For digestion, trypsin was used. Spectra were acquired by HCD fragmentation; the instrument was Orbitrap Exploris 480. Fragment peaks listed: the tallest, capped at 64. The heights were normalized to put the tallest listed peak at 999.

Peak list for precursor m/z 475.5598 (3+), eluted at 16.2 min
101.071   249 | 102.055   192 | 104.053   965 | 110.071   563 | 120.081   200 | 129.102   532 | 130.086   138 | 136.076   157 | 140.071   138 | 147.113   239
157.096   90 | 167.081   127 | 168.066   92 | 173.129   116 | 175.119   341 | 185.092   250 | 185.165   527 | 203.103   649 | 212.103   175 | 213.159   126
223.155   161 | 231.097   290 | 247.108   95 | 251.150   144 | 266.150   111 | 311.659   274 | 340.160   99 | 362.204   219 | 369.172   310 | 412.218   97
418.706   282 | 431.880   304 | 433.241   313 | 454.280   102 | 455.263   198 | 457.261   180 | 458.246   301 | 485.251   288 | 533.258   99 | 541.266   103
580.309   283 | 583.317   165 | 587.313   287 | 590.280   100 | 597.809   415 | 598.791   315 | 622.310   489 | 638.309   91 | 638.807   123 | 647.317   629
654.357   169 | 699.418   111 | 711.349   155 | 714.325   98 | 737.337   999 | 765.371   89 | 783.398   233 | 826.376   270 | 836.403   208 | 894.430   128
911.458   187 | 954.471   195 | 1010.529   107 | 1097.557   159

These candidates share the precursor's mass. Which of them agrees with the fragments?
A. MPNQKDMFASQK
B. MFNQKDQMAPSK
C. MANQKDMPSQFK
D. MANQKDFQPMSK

Answer: A (MPNQKDMFASQK). For the b and y ions, the match counts are 10 for A, 2 for B, 2 for C and 2 for D.

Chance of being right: 99%
Explained peaks:
- 101.071: Q immonium
- 104.053: M immonium
- 120.081: F immonium
- 129.102: y1-H2O
- 130.086: y1-NH3
- 147.113: y1
- 340.160: int. PNQ
- 362.204: y3
- 431.880: y11 3+
- 433.241: y4
- 533.258: y9-NH3 2+
- 580.309: y5
- 590.280: y10-NH3 2+
- 598.791: y10 2+
- 638.309: y11-H2O 2+
- 638.807: y11-NH3 2+
- 647.317: y11 2+
- 711.349: y6
- 714.325: b6
- 826.376: y7
- 954.471: y8
Probable second peptide in the scan: TEPSVQEAEAHVK [z=3] - b2 231.097, y4 454.280, y5 583.317, y6 654.357, y7 783.398, y8 911.458, y9 1010.529, y10 1097.557